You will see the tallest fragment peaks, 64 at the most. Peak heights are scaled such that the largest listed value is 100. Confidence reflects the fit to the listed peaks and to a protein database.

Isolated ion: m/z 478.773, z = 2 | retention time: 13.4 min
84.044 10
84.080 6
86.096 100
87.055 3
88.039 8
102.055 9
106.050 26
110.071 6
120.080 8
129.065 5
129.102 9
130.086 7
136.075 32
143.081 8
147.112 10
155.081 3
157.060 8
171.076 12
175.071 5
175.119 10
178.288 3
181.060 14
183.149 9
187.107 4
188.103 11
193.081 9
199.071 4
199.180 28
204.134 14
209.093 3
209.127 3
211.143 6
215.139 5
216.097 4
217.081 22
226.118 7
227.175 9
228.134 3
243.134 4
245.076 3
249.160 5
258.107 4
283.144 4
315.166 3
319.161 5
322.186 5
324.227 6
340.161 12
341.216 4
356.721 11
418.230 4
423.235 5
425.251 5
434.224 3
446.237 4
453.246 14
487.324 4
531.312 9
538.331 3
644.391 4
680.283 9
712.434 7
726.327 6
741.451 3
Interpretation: NTPILVDGK - firm
PTMs: none; Formula: C42H73N11O14; Explained intensity: 36%; Neutral mass: 955.531 Da; Termini: one end was not made by the enzyme; Stretches of unproven order: N1-T2
Labelled peaks: 86.096 -> Imm-L/I, 204.134 -> y2, 188.103 -> a2, 147.112 -> y1, 531.312 -> y5, 129.102 -> y1-H2O, 88.039 -> Imm-D, 130.086 -> y1-NH3, 324.227 -> internal PIL, 84.080 -> Imm-K-NH3, 319.161 -> y3, 199.071 -> b2-NH3, 418.230 -> y4, 216.097 -> b2, 187.107 -> y2-NH3, 644.391 -> y6, 741.451 -> y7, 87.055 -> a1

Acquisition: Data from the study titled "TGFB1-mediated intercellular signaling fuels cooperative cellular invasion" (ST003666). Sample: Homo sapiens. Enzyme: trypsin. Fragmentation: HCD; instrument: Thermo Orbitrap Fusion Lumos Tribrid.